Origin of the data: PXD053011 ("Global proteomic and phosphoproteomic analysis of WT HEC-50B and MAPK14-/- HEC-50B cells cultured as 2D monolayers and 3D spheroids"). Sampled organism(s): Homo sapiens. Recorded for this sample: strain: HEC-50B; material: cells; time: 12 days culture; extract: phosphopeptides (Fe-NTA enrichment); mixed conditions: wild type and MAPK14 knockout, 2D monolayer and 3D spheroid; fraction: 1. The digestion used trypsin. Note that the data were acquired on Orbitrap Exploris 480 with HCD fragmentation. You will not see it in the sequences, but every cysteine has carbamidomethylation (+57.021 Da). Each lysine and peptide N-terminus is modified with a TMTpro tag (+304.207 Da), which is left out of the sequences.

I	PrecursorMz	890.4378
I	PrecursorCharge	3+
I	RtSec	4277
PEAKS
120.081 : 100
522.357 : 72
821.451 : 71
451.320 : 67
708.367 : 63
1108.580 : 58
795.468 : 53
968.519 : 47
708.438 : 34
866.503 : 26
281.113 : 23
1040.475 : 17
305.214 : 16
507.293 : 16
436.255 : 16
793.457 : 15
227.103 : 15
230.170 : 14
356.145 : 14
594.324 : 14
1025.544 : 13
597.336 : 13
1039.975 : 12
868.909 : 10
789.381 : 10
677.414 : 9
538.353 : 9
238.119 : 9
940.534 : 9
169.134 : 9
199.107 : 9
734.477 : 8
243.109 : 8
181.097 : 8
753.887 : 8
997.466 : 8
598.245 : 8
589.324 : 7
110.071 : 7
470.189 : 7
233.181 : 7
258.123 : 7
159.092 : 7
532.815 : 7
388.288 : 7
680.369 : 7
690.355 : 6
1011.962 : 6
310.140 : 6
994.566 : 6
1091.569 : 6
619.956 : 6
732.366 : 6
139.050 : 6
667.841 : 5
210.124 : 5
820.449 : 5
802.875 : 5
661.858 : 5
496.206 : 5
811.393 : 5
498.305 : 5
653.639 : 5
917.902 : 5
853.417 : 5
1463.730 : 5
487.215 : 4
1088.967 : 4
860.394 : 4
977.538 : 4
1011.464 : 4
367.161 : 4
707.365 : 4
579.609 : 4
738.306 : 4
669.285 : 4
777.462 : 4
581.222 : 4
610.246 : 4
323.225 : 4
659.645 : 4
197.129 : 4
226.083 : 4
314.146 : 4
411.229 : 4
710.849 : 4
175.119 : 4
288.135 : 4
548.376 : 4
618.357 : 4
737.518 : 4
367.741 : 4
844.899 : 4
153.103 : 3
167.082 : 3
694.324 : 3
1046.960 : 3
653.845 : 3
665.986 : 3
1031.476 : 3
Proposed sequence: MASNIFGT[Phospho]PEENQASWAK
Confidence: very high, 99%
Other possibilities: -
Modified residues: phosphorylation on T8
Calculated monoisotopic mass: 2668.2853 Da
Precursor mass error: +2.3 ppm
Share of listed intensity explained: 65%
Bond coverage: 13 of 17
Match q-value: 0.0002
Protein's organism: Homo sapiens
Measured neutral mass: 2668.292 Da
Peak identities:
Imm-F 120.081
y2 522.357
b5 821.451
y1 451.320
b4 708.367
b8-H3PO4 1108.580
y4 795.468
b6 968.519
y3 708.438
y5 866.503
tag ion 305.214
b2 507.293
b1 436.255
a5 793.457
internal PE 227.103
internal PEE 356.145
b3 594.324
b7 1025.544
internal PE-CO 199.107
internal NQ 243.109
internal PEENQ 598.245
internal PEEN 470.189
internal WA 258.123
Imm-W 159.092
a4 680.369
b4-H2O 690.355
y6 994.566
y6-NH3 977.538
internal PEENQA 669.285
y4-H2O 777.462
internal NQA 314.146